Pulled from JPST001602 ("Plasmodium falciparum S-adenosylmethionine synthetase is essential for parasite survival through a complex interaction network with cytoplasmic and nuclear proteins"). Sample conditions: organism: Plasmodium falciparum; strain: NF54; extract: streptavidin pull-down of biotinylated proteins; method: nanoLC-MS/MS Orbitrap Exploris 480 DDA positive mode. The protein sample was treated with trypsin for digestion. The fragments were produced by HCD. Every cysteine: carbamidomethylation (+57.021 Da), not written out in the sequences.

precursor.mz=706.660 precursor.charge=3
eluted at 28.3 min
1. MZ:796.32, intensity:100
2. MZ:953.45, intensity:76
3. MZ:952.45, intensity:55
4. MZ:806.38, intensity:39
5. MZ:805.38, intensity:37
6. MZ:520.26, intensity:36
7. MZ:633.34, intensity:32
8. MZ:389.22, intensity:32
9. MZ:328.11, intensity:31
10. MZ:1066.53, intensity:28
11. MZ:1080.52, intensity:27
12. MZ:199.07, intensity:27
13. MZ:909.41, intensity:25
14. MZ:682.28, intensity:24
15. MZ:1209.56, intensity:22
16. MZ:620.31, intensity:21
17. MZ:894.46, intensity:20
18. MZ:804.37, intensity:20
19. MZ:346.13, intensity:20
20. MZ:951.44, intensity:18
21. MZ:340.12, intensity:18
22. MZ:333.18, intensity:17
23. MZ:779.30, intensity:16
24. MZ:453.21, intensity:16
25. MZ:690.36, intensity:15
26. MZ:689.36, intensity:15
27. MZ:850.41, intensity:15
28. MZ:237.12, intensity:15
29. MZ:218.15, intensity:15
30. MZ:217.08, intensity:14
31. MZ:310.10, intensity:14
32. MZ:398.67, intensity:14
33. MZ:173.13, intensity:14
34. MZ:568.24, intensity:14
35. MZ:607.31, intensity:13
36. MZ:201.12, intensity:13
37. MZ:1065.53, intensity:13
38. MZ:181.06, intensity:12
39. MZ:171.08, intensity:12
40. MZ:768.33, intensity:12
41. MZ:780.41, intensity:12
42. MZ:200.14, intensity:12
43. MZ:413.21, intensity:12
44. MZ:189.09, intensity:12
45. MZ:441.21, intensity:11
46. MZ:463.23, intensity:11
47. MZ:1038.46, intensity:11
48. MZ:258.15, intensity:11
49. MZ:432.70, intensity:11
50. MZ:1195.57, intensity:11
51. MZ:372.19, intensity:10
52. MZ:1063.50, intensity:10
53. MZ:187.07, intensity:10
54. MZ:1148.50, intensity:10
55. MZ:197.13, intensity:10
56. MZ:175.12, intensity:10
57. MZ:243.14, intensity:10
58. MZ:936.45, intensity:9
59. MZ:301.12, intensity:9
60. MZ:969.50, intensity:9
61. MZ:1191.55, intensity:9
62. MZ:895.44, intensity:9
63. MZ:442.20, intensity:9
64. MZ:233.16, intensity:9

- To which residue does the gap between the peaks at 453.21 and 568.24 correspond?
  The two peaks differ by 115.03; this matches aspartate (D), residue mass 115.03.

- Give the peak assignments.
  y3: 389.22
y4: 520.26
y5: 633.34
y6: 780.41
y7: 894.46
y9: 1080.52
y10: 1209.56
b3: 340.12
b4: 453.21
b5: 568.24
b6: 682.28
b7: 796.32
b7²⁺: 398.67
b8: 909.41
b9: 1038.46
y2-NH3: 258.15
y3-NH3: 372.19
y9-NH3: 1063.50
y10-H2O: 1191.55
b7-NH3: 779.30
a7: 768.33

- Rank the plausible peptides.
  - DSHIDNNIEGENFLMNQK [99%]

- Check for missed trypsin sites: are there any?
  It has none.

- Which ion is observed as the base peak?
  mz=796.32; ion=b7; description=the first 7 residues (DSHIDNN), charge 1+

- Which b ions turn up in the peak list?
  b3, b4, b5, b6, b7, b8 and b9.

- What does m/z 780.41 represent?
  Ion: y6. m/z: 780.41. Corresponds to the last 6 residues (FLMNQK), charge 1+.